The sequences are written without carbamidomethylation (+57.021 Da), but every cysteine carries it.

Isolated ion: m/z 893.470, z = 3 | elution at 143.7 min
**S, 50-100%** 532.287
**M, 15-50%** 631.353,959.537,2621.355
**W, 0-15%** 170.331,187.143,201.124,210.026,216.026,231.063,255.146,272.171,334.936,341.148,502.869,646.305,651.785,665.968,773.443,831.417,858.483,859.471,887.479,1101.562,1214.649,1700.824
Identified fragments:
  255.146 y2-NH3
  272.171 y2
  532.287 b4
  631.353 y5
  773.443 b7
  858.483 y7
  887.479 b8
  959.537 y8
  1101.562 b10
  1214.649 b11
Candidate: LRFDGALNVDLTEFQTNLVPYPR [90%]
Chemical formula: C122H188N32O36
Theoretical neutral mass: 2677.3864 Da
Matched intensity: 60%
Bond coverage: 9 of 22
Precursor neutral mass: 2677.388 Da

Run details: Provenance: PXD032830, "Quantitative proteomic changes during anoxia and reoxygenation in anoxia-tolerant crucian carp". Experimental condition: organism: Carassius carassius. Proteins were subjected to digestion with trypsin. The mass spectrometer was Q Exactive.